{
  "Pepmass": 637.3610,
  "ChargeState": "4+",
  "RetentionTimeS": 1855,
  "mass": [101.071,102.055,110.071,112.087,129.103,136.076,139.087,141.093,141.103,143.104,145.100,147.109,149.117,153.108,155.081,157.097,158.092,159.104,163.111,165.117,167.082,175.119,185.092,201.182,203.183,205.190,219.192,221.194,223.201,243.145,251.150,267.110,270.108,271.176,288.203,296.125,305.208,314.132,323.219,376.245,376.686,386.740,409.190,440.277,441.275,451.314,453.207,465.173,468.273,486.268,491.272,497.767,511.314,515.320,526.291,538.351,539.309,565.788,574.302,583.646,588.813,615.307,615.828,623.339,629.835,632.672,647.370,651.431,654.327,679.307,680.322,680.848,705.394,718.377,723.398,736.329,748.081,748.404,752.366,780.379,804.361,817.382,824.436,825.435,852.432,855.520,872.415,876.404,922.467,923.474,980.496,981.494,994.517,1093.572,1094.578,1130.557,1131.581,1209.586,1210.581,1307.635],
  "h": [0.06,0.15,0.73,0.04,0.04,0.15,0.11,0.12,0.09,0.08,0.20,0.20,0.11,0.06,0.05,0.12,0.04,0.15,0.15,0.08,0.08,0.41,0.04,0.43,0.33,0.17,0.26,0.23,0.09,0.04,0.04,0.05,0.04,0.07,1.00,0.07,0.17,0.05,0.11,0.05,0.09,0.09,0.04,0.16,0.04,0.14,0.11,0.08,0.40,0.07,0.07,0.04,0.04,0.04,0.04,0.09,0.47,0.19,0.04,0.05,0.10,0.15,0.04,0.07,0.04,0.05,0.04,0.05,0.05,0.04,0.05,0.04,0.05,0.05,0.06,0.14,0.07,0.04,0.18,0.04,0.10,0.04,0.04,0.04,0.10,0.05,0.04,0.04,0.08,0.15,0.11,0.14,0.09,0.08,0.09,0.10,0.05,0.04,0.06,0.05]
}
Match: (itraq8)-ARPEAGEDK(itraq8)EGFLSK(itraq8)
Probability correct: 0.90
Modifications: an iTRAQ 8-plex tag on the N-terminus, an iTRAQ 8-plex tag on K9 and an iTRAQ 8-plex tag on K15; Molecular formula: C91[13C]21H184N29[15N]3O34; Monoisotopic mass: 2545.4268 Da; Matched intensity: 9%; Bonds covered: 7 of 14; Precursor neutral mass: 2545.415 Da
Annotated peaks:
565.79,b8 2+
102.06,imm(E)
451.31,y1
1130.56,b8
538.35,y2
632.67,b12 3+
855.52,y5
376.25,b1
583.65,b11 3+
651.43,y3
112.09,imm(R-NH3)
515.32,b2-NH3

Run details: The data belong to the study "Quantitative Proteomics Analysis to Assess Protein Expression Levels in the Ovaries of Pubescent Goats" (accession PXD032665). The material is from Capra hircus. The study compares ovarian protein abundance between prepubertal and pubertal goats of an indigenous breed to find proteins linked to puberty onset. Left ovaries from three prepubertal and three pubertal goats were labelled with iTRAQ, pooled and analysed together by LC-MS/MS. Experimental condition: strain: Anhui white goat; material: ovary; itraq mix: prepubertal and pubertal ovaries. Proteins were cut into peptides with trypsin. The instrument used was Q Exactive HF.